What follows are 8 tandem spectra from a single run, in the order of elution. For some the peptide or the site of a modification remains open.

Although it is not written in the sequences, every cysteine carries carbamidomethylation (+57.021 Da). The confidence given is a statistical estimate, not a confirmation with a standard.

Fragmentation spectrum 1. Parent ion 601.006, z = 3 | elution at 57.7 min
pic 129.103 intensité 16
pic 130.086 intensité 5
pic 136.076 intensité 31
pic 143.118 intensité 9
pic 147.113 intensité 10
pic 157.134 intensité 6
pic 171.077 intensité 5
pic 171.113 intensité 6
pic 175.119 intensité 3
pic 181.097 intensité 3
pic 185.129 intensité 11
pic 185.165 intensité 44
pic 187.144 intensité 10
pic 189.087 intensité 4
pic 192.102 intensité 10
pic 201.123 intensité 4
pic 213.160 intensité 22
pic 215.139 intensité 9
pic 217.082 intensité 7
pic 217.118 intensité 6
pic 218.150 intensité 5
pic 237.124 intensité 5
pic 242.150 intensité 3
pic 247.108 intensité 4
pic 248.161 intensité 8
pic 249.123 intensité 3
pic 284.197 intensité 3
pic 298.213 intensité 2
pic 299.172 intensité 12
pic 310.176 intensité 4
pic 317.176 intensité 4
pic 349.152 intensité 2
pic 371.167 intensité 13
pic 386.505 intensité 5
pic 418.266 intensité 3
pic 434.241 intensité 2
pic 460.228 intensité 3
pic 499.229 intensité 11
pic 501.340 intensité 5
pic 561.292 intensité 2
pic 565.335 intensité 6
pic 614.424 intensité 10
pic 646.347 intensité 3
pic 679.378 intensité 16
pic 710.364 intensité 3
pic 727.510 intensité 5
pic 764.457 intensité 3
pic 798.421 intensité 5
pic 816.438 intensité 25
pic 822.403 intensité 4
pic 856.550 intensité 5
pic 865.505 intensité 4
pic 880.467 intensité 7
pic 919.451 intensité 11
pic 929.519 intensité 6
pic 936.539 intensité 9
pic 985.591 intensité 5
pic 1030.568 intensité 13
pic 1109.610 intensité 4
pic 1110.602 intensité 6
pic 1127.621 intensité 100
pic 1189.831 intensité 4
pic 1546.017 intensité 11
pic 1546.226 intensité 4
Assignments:
ion	m/z
y1 +K	147.113
y2 +T	248.161
y4 +GL	418.266
y5 +F	565.335
y6 +N	679.378
y7 +H	816.438
y8 +L	929.519
y9 +T	1030.568
y10 +P	1127.621
b2 +LV	213.160
y1-18	129.103
y1-17	130.086
y4-17(2+)	201.123
y7-18	798.421
y10-18	1109.610
y10-17	1110.602
a2	185.165
int GL-28	143.118
int IA-28	157.134
int GL	171.113
int IA	185.129
int TL-28	187.144
int TL	215.139
int VIA	284.197
int IAN	299.172
int ANY	349.152
int PTLHNF	710.364
immonium Y	136.076
Best match: LVIANYPTLHNFGLTK - 99%
PTMs: none
Chemical formula: C85H133N21O22
Termini: one end was not made by the enzyme
Order not shown by the fragments: L1-V2, I3-Y6, G13-L14

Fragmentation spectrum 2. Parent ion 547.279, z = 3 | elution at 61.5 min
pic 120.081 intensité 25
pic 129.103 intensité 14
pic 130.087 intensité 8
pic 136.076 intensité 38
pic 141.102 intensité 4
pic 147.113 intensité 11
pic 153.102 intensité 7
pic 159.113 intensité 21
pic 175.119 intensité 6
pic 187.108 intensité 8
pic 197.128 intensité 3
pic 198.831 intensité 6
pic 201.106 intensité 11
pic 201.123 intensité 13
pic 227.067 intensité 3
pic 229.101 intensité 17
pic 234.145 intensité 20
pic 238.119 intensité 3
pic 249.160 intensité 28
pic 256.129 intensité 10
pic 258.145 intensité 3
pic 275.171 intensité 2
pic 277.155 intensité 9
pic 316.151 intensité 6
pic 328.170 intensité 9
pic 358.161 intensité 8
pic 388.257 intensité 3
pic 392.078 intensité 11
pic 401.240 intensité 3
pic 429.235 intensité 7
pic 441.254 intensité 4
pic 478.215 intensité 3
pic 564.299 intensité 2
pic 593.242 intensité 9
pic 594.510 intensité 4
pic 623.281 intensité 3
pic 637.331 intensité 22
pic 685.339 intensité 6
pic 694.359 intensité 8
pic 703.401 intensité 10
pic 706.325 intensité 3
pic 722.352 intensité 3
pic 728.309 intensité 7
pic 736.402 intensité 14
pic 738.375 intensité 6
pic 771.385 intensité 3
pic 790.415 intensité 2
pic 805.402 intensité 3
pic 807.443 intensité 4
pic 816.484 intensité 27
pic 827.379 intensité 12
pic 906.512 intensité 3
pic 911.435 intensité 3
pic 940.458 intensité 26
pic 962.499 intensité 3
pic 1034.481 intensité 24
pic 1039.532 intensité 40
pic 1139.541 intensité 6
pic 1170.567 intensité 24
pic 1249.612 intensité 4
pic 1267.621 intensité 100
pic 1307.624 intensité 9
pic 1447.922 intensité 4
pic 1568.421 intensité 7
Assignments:
ion	m/z
y1 +K	147.113
y2 +S	234.145
y4 +ED	478.215
y6 +LD[Cation:Na]	728.309
y7 +V	827.379
y8 +I	940.458
y9 +V	1039.532
y10 +M	1170.567
y11 +P	1267.621
b2 +VS	187.108
y1-18	129.103
y1-17	130.087
y11-18	1249.612
b3-18	256.129
a2	159.113
int VP	197.128
int PM-28	201.106
int PM	229.101
int VPM	328.170
int PMVI	441.254
Best match: VSSVPMVIVLDEDSK, carrying a sodium ion in place of a proton (+21.982 Da) at an undetermined site - 90%

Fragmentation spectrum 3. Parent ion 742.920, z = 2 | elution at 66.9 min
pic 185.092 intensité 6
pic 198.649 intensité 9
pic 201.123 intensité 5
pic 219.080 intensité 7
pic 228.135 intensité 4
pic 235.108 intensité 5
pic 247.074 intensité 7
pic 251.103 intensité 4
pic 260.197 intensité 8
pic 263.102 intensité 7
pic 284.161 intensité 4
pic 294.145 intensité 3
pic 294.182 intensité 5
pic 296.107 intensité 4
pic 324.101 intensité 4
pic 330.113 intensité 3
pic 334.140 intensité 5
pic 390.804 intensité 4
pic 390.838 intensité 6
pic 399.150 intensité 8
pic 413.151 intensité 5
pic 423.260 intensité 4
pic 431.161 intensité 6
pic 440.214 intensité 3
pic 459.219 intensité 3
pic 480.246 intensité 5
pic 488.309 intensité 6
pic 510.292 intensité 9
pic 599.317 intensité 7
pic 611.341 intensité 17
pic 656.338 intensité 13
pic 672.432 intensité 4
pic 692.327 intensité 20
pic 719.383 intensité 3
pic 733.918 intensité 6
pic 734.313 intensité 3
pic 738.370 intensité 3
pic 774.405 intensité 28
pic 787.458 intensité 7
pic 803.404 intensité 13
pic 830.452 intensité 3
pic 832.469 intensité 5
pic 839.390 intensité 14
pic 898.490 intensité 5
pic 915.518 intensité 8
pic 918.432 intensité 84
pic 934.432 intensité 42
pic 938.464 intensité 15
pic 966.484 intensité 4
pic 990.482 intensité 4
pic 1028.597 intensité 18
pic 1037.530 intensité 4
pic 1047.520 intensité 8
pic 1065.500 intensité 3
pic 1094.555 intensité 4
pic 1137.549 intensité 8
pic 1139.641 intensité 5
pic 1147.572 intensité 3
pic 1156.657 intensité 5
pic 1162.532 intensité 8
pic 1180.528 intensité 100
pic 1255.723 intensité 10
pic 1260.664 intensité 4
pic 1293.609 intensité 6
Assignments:
ion	m/z
y2 +LK	260.197
y4 +DL	488.309
y6 +AI	672.432
y7 +N[Deamidated]	787.458
y8 +Q	915.518
y9 +L	1028.597
y10 +Q	1156.657
y11 +V	1255.723
y8-17	898.490
y10-17	1139.641
b4-17	440.214
b10-18	1094.555
p-18(2+)	733.918
Best match: QTVQLQN[Deamidated]AIDLLK - 90%
PTMs: deamidation on N7
Chemical formula: C65H113N17O22
Order not shown by the fragments: Q1-T2, A8-I9, D10-L11, L12-K13

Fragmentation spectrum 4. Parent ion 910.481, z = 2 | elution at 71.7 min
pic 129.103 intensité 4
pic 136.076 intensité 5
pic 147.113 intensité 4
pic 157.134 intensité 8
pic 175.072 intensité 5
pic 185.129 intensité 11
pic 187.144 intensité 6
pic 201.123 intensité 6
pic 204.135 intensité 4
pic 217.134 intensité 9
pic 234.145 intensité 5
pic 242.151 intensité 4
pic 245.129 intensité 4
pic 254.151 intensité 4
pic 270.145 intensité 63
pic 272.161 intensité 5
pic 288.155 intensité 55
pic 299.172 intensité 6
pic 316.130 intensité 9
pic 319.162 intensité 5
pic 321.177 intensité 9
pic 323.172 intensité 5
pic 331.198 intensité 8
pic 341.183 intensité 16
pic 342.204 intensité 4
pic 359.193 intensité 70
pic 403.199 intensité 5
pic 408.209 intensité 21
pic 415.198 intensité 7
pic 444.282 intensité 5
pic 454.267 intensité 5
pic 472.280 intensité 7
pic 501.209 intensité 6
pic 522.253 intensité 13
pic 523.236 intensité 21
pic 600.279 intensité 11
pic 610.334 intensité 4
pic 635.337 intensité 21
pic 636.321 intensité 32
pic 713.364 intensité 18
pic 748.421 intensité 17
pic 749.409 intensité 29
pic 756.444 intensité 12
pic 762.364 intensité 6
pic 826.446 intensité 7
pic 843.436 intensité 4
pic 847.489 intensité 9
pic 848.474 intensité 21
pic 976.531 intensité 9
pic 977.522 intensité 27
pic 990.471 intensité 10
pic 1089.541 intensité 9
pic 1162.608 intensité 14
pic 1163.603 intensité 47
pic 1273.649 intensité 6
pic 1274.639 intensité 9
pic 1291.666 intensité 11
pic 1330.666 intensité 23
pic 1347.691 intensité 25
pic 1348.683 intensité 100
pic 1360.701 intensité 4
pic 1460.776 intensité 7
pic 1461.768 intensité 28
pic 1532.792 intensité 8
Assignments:
ion	m/z
y1 +K	147.113
y2 +S	234.145
y3 +S	321.177
y4 +S	408.209
y5 +N[Deamidated]	523.236
y6 +L	636.321
y7 +I	749.409
y8 +V	848.474
y9 +E	977.522
y10 +W	1163.603
y11 +Q	1291.666
y12 +G	1348.683
y13 +I	1461.768
y14 +A	1532.792
b2 +SS	175.072
b3 +L	288.155
b4 +A	359.193
b5 +I	472.280
b8 +GQW	843.436
y1-18	129.103
y11-18	1273.649
y11-17	1274.639
y12-18	1330.666
b3-18	270.145
b4-18	341.183
b5-18	454.267
a4	331.198
a5	444.282
int LA-28	157.134
int LA	185.129
int SL	201.123
int AIG	242.151
int SLA-18	254.151
int SLA	272.161
int IGQ	299.172
int WE	316.130
int EVI	342.204
int WEV	415.198
int GQWE	501.209
Best match: SSLAIGQWEVILN[Deamidated]SSSK - 90%
PTMs: deamidation on N13
Chemical formula: C80H130N20O28
Order not shown by the fragments: none

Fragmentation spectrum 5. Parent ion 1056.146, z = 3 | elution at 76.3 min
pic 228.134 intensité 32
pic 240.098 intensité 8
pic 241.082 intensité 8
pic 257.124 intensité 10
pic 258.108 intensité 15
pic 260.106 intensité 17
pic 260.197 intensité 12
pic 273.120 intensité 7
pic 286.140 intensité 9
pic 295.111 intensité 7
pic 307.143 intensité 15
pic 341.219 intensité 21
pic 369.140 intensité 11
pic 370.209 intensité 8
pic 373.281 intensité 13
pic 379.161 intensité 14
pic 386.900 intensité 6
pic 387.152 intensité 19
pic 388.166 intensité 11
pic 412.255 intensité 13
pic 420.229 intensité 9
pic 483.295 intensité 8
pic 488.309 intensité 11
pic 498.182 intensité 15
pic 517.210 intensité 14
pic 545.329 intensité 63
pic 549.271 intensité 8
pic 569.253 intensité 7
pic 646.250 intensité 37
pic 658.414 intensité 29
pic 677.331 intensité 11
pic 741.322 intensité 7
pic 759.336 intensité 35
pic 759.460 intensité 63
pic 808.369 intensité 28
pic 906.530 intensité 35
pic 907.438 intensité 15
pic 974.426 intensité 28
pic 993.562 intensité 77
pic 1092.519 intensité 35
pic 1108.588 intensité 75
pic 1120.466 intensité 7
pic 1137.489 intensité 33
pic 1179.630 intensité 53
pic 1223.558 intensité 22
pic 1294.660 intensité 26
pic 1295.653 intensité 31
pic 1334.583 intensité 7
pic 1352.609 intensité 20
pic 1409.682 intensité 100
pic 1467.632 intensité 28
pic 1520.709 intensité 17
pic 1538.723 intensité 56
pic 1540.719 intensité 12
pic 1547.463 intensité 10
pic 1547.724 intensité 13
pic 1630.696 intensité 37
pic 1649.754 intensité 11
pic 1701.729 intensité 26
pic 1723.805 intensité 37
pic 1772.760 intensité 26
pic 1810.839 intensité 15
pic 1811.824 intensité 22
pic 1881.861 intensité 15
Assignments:
ion	m/z
y2 +LK	260.197
y3 +L	373.281
y4 +D	488.309
y5 +G	545.329
y6 +L	658.414
y7 +T	759.460
y8 +F	906.530
y9 +S	993.562
y10 +D	1108.588
y11 +A	1179.630
y12 +D	1294.660
y13 +D	1409.682
y14 +E	1538.723
y16 +GQ	1723.805
y17 +S	1810.839
y18 +A	1881.861
b2 +MQ	260.106
b3 +Q	388.166
b4 +E	517.210
b5 +E	646.250
b6 +I	759.336
b8 +SQ	974.426
b9 +Y	1137.489
y14-18	1520.709
y15-17	1649.754
b6-18	741.322
b9-17	1120.466
int QE-18	240.098
int QQ	257.124
int QE	258.108
int SGQ	273.120
int LGD	286.140
int QEE-18	369.140
int SQY	379.161
int QEE	387.152
y12 iso1	1295.653
Best match: MQQEEISQYM[Oxidation]ASGQEDDADSFTLGDLLK with an M+1 precursor - 90%
PTMs: oxidation on M10
Chemical formula: C132H205N33O53S2
Order not shown by the fragments: M1-Q2, S7-Q8, G13-Q14, L27-K28

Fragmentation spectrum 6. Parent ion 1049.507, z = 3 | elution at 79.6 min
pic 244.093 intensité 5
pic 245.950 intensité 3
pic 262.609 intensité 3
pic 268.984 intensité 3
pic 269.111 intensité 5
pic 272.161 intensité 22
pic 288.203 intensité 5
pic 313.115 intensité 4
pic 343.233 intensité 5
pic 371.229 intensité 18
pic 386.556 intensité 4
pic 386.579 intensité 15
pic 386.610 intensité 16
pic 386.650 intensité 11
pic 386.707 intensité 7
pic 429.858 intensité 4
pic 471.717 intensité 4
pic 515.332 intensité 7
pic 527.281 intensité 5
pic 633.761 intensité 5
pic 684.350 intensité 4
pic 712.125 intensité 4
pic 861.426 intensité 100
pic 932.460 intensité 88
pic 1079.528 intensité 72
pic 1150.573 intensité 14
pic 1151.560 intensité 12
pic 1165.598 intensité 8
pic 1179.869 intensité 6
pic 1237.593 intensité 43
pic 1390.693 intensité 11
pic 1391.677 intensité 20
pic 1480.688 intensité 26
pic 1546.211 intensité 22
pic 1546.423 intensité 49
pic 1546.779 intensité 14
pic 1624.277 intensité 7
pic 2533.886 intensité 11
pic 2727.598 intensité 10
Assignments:
ion	m/z
y2 +IR	288.203
y4 +NI	515.332
y7 +GCE	861.426
y8 +A	932.460
y9 +F	1079.528
y10 +A	1150.573
y11 +S	1237.593
y13 +NE	1480.688
b3 +SLA	272.161
b4 +V	371.229
a4	343.233
int NE	244.093
Best match: SLAVIDFSGCTALTDINESAFAGCENIIR with an M+2 precursor - 90%
PTMs: only the fixed ones
Chemical formula: C134H214N36O47S2
Order not shown by the fragments: S1-A3, I5-I16, N17-E18, G23-E25, N26-I27, I28-R29

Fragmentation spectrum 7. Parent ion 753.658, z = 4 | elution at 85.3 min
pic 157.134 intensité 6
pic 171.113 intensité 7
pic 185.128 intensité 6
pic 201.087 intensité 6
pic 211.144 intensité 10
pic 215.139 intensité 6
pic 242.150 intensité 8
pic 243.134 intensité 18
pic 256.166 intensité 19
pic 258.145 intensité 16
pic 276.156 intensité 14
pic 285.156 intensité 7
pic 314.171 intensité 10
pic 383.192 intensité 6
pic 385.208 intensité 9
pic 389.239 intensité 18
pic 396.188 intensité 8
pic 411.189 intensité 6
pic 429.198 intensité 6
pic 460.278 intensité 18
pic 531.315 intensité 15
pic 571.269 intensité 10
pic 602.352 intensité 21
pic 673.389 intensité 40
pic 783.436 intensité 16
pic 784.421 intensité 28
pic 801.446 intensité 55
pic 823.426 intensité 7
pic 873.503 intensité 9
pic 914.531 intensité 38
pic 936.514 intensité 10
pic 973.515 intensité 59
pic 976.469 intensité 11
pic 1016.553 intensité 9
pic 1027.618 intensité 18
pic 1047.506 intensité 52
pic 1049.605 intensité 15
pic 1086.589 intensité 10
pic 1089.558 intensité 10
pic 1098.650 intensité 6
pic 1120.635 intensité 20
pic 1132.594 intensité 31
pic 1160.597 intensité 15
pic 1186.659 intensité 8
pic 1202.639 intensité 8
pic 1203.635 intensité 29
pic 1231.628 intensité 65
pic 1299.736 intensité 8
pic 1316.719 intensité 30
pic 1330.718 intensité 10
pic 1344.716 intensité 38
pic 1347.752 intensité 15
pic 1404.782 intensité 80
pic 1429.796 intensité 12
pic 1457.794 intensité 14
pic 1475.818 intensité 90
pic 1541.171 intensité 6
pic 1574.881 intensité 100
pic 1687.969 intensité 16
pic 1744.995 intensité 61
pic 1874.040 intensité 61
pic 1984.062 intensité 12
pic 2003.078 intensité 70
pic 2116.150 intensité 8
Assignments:
ion	m/z
y8	973.515
y9 +I	1086.589
b2 +AE	201.087
b3 +L	314.171
Best match: AELLGLGQSLIYSIQNSHIPQMEVTLR with an M+1 precursor - 55%

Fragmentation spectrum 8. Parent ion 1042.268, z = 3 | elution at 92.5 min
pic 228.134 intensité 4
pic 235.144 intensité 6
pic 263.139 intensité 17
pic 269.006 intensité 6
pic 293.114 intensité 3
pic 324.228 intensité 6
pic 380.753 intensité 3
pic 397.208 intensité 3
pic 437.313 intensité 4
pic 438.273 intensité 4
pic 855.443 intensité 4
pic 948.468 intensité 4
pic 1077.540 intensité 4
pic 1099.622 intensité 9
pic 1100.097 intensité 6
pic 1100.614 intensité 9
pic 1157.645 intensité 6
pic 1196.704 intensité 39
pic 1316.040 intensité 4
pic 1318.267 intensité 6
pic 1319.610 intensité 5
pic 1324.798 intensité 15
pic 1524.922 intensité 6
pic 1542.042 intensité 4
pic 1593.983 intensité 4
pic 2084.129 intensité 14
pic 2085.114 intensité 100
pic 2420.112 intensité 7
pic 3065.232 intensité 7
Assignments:
ion	m/z
y10	1196.704
y11 +K	1324.798
y13 +TV	1524.922
y18	2085.114
y19(2+) +L	1099.622
b2 +VY	263.139
a2	235.144
int IN	228.134
int PLL	324.228
int PLLL	437.313
int INPL	438.273
Best match: VYINPLLLLPSFNDTVKPTIQNILLER with an M+1 precursor - 60%

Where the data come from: Recorded for this sample: organism: Treponema phagedenis; material: cell pellet. The protease here was trypsin. These spectra were measured on Q Exactive.